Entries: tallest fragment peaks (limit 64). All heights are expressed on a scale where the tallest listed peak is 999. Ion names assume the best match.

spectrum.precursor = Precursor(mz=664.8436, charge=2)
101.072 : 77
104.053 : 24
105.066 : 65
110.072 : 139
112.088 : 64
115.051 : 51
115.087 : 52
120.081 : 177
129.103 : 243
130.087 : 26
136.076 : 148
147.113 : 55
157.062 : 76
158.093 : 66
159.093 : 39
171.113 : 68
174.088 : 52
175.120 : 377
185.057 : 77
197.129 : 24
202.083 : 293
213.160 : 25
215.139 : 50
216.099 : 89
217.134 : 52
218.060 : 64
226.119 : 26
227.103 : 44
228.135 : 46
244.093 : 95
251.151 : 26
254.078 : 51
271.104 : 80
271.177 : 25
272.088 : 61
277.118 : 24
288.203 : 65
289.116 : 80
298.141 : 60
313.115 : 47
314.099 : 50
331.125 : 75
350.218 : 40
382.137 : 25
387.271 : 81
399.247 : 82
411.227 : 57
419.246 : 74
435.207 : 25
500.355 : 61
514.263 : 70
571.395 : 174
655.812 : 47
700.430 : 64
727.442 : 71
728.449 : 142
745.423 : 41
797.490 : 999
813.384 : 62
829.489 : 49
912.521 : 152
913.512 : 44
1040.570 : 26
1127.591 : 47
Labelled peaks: 175.120 = y1 | 288.203 = y2 | 387.271 = y3 | 500.355 = y4 | 571.395 = y5 | 700.430 = y6 | 797.490 = y7 | 399.247 = y7++ | 912.521 = y8 | 1040.570 = y9 | 1127.591 = y10 | 202.083 = b2 | 289.116 = b3 | 158.093 = y1-NH3 | 271.177 = y2-NH3 | 185.057 = b2-NH3 | 271.104 = b3-H2O | 272.088 = b3-NH3 | 174.088 = a2 | 213.160 = internal LV | 216.099 = internal SQ | 227.103 = internal PE | 244.093 = internal QD | 298.141 = internal PEA | 313.115 = internal SQD-H2O | 331.125 = internal SQD | 411.227 = internal PEAL | 101.072 = immonium Q | 112.088 = immonium R-NH3
Putative peptide: SNSQDPEALVIR
P(correct): 0.99
Mods: none
Elemental formula: C55H93N17O21
Calculated mass: 1327.6732 Da
Backbone bonds with an ion: 10 of 11
From protein: DNAJ domain-containing protein (NCU00170, Q7RXN8)
Residues: 472-483
Organism: Neurospora crassa
Observed mass: 1327.673 Da
Residues the ladder does not order: S1-N2

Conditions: The sample comes from Neurospora crassa. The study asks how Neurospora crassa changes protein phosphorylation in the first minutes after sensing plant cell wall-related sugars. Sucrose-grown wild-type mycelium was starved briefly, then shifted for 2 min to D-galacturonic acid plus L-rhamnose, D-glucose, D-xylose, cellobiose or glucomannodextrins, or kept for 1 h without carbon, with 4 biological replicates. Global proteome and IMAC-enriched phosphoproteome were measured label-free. Mycelia lysed, reduced, alkylated, trypsin digested, C18 desalted; 200 µg peptides enriched for phosphopeptides by Fe3+-NTA IMAC; label-free LC-MS/MS on Q Exactive (HF) for global and phospho-proteome. Sample details: strain: FGSC 2489; genotype: wild type; medium: Vogel's salts, pre-grown on 2% sucrose; treatment: cellobiose; dose: 0.5%; time: 2 minute. Digestion enzyme: trypsin.